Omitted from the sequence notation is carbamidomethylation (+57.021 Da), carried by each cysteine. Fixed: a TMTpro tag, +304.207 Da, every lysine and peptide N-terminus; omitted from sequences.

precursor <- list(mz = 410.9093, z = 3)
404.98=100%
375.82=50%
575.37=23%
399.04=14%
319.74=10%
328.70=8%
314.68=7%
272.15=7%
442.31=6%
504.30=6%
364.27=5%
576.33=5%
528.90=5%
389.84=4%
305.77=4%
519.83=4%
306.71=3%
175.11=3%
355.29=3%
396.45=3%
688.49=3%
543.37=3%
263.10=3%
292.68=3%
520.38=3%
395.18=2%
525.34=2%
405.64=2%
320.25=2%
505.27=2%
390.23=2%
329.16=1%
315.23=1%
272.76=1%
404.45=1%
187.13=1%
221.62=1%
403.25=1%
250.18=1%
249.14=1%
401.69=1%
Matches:
1. HTIATLDR (near certain, 98%)
Mass error: +0.6 ppm
Explained intensity: 60%
Species: Streptomyces formicae
Measured neutral mass: 1229.706 Da
Stretches of unproven order: T5-D7
Peaks accounted for:
mz,ion
175.11,y1
319.74,b3-H2O++
328.70,b3++
355.29,b4-H2O++
364.27,b4++
395.18,y7++
404.98,parent-H2O+++
442.31,b1
504.30,y4
505.27,y4 isotope
525.34,b2-H2O
528.90,b7++
543.37,b2
575.37,y5
576.33,y5 isotope
688.49,y6

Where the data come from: The sample was prepared from Streptomyces formicae. Experimental condition: material: whole-cell biomass; medium: SFM agar; time: 5 days growth. The peptides result from digestion with trypsin. Instrument: Orbitrap Eclipse (fragmentation by CID). Fragment m/z values are accurate only to about 0.5.